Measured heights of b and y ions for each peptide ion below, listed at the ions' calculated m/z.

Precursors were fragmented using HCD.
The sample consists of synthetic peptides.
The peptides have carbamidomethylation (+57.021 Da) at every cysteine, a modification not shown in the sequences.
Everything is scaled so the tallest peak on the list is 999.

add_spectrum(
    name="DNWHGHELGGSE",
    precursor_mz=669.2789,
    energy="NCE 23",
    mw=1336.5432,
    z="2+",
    mz_values=[148.060, 230.077, 235.092, 292.114, 349.135, 374.152, 416.156, 438.673, 461.704, 462.219, 495.215, 523.726, 552.236, 553.215, 554.744, 591.262, 595.752, 610.237, 611.765, 728.321, 747.296, 785.342, 876.338, 922.401, 989.422, 1046.444, 1103.465, 1108.481, 1190.497],
    intensity_values=[210, 110, 300, 110, 300, 20, 70, 150, 30, 230, 200, 440, 579, 190, 230, 110, 999, 40, 280, 40, 170, 290, 330, 280, 490, 150, 150, 60, 40],
    assignment=["y1", "b2", "y2", "y3", "y4", "b6^2+", "b3", "b7^2+", "y9^2+", "y5", "b8^2+", "b9^2+", "b10^2+", "b4", "y10^2+", "y6", "b11^2+", "b5", "y11^2+", "y7", "b6", "y8", "b7", "y9", "b8", "b9", "b10", "y10", "b11"]
)

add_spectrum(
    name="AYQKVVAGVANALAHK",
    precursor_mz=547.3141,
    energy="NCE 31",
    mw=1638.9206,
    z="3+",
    mz_values=[147.113, 235.108, 270.169, 284.172, 327.190, 355.209, 362.709, 363.166, 409.232, 412.243, 440.754, 458.766, 468.293, 476.272, 491.261, 494.285, 525.806, 539.330, 551.306, 575.341, 586.825, 590.330, 639.388, 643.367, 653.373, 689.398, 703.417, 724.410, 747.415, 760.435, 784.949, 817.457, 823.478, 880.500, 916.525, 951.537, 987.562, 1050.605, 1149.674],
    intensity_values=[303, 202, 25, 367, 253, 341, 329, 114, 114, 89, 177, 101, 316, 101, 51, 89, 51, 341, 51, 63, 76, 215, 139, 38, 999, 202, 190, 746, 76, 164, 63, 696, 63, 253, 215, 101, 76, 51, 25],
    assignment=["y1", "b2", "y5^2+", "y2", "y6^2+", "y3", "y7^2+", "b3", "b8^2+", "y8^2+", "y9^2+", "b9^2+", "y4", "y10^2+", "b4", "b10^2+", "y11^2+", "y5", "b11^2+", "y12^2+", "b12^2+", "b5", "y13^2+", "b13^2+", "y6", "b6", "y14^2+", "y7", "b15^2+", "b7", "y15^2+", "b8", "y8", "y9", "b9", "y10", "b10", "y11", "y12"]
)

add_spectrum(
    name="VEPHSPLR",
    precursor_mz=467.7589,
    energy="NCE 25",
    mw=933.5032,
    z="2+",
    mz_values=[229.118, 305.177, 353.703, 385.256, 418.225, 472.288, 609.347, 706.399],
    intensity_values=[90, 50, 999, 20, 30, 80, 30, 170],
    assignment=["b2", "y5^2+", "y6^2+", "y3", "y7^2+", "y4", "y5", "y6"]
)

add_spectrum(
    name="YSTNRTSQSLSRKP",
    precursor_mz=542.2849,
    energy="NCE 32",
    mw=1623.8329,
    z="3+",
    mz_values=[116.071, 251.103, 300.695, 344.211, 487.299, 513.236, 580.331, 600.383, 622.294, 637.352, 687.415, 687.876, 691.345, 731.392, 755.392, 810.374, 815.473, 902.505, 938.433, 1025.465],
    intensity_values=[50, 110, 20, 30, 120, 10, 30, 80, 10, 130, 180, 739, 10, 999, 90, 30, 30, 10, 20, 20],
    assignment=["y1", "b2", "y5^2+", "y6^2+", "y4", "b9^2+", "y10^2+", "y5", "b5", "y11^2+", "y6", "y12^2+", "b12^2+", "y13^2+", "b13^2+", "b7", "y7", "y8", "b8", "b9"]
)